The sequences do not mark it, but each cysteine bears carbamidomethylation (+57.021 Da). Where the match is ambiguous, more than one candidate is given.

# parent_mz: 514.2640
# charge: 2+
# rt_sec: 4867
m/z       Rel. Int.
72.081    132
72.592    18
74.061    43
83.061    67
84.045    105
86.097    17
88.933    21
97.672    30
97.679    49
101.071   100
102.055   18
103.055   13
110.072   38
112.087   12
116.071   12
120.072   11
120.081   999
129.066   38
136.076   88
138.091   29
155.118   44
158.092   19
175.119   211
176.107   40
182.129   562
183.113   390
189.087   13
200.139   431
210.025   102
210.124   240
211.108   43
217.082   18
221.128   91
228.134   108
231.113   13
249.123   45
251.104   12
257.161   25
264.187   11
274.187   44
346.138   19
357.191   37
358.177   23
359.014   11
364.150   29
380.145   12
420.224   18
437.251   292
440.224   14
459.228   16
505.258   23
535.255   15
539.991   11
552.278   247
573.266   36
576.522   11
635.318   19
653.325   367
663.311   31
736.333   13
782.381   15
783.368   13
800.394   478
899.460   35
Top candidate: QVFTDYVR (99%)
Error: +0.0 ppm; Cleavages seen: 7 of 7; From protein: Kinteoplast poly(A) polymerase complex 1 subunit (LtaPh_3228700, A0A640KPE5); Position in protein: 209-216; Organism: Leishmania tarentolae; Order not fixed by the main ion series: none
Identified fragments:
mz,ion
72.081,V immonium
74.061,T immonium
84.045,Q-NH3 immonium
101.071,a1
112.087,R-NH3 immonium
120.081,F immonium
136.076,Y immonium
158.092,y1-NH3
175.119,y1
189.087,TD-CO internal
200.139,a2
210.124,b2-H2O
211.108,b2-NH3
217.082,TD internal
221.128,FT-CO internal
228.134,b2
231.113,FT-H2O internal
249.123,FT internal
257.161,y2-NH3
274.187,y2
346.138,FTD-H2O internal
357.191,b3-H2O
358.177,b3-NH3
364.150,FTD internal
380.145,TDY internal
420.224,y3-NH3
437.251,y3
459.228,b4-NH3
505.258,parent-H2O++
535.255,y4-NH3
552.278,y4
573.266,b5-H2O
635.318,y5-H2O
653.325,y5
736.333,b6-H2O
782.381,y6-H2O
783.368,y6-NH3
800.394,y6
899.460,y7

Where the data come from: The study covers Leishmania tarentolae and Trypanosoma cruzi cruzi. Protease for the digest: trypsin. The instrument in this experiment was Q Exactive; ions were fragmented by HCD.